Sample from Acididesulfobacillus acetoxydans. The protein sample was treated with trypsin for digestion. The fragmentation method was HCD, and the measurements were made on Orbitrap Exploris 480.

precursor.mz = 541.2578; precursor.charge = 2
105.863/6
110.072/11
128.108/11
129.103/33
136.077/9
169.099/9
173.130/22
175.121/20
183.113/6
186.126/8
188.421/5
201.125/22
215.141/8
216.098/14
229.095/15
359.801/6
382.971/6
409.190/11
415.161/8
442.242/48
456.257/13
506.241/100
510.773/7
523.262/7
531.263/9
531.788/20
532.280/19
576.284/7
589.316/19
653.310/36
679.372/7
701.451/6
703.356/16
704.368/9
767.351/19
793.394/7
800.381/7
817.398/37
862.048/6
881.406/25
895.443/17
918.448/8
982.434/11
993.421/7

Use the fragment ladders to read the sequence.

Charge 2+ and m/z 541.2578 put the neutral mass of the precursor at 1080.501 Da.

y series, C-terminal residue first, counted from water plus a proton (19.018):
y1 175.121: +156.103 = R
y3 409.190: +234.069 = possibly C + M, or M(+15.99) + S
y4 506.241: +97.051 = P
y5 653.310: +147.069 = F
y6 767.351: +114.041 = N
y7 881.406: +114.055 = N
y8 982.434: +101.028 = T
From the end of the y ladder to the whole peptide (MH+): 99.07 = V

For the b series, read from the N-terminus and start from a proton (1.007):
b2 201.125: +200.118 = possibly L/I + S, or T + V
b ion 576.284: +375.159 = a gap, not read here

These singly charged ions give only part of the sequence: VTNNFP(234.069 Da)R.

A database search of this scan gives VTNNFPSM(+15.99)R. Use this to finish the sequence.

234.069 Da is SM(+15.99), whose residues add up to 234.067.
Its calculated mass is 1080.502 Da, and the precursor gives 1080.501.

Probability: 0.90
Peak assignments: 506.241 [y(4)], 442.242 [y(4)-CH4SO], 817.398 [y(7)-CH4SO], 653.310 [y(5)], 881.406 [y(7)], 201.125 [b(2)], 173.130 [a(2)], 175.121 [y(1)], 589.316 [y(5)-CH4SO], 767.351 [y(6)], 703.356 [y(6)-CH4SO], 229.095 [int. NN], 216.098 [int. TN], 982.434 [y(8)], 409.190 [y(3)], 918.448 [y(8)-CH4SO], 576.284 [b(5)], 183.113 [b(2)-H2O]